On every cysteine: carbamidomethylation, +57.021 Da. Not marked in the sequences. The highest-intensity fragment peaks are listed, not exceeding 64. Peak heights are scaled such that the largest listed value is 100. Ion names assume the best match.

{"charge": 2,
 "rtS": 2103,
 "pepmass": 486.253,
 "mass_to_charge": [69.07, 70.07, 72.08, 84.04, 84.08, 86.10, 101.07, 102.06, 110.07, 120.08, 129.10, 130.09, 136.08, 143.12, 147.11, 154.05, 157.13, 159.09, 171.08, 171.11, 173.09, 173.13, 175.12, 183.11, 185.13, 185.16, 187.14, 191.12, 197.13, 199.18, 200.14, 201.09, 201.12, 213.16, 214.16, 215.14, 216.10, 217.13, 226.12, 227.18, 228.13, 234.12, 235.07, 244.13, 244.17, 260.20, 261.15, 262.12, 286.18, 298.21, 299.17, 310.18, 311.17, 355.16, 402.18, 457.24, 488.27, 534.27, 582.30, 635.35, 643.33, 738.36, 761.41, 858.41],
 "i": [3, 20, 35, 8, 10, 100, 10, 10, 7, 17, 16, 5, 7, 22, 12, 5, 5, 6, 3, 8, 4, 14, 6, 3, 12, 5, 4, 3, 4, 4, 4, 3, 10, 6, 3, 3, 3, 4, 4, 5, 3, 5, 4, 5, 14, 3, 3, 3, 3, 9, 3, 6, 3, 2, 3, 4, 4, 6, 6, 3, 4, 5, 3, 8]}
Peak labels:
ion	m/z
y1 +K	147.11
y2 +Y	310.18
y3 +F	457.24
y4 +W	643.33
y6 +SQ	858.41
b2 +IS	201.12
y1-H2O	129.10
y1-NH3	130.09
b2-H2O	183.11
b3-H2O	311.17
a2	173.13
SQW internal	402.18
imm(Q-NH3)	84.04
imm(K-NH3)	84.08
imm(L/I)	86.10
imm(Q)	101.07
imm(F)	120.08
imm(Y)	136.08
imm(W)	159.09
Leading candidate: ISQWFYK
Confidence in the match: 99%
Other contenders: none in contention
Mods: none; Chemical formula: C49H66N10O11; Calculated monoisotopic mass: 970.4913 Da; Matched intensity: 47%; Cleavages seen: 6 of 6; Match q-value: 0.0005; Protein match: Prostaglandin E synthase 2 (PSYICH_LOCUS474, A0A9P0G2U3); Protein positions: 361-367

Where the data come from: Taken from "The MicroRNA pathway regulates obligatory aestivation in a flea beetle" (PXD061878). Species sampled: Psylliodes chrysocephalus. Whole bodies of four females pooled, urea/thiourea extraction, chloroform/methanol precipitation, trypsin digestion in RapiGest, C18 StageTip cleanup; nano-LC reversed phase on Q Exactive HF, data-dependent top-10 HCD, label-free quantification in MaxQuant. Conditions of this sample: material: whole body, adult females (pool of 4). The peptides come from proteins digested with trypsin. Fragmented by HCD.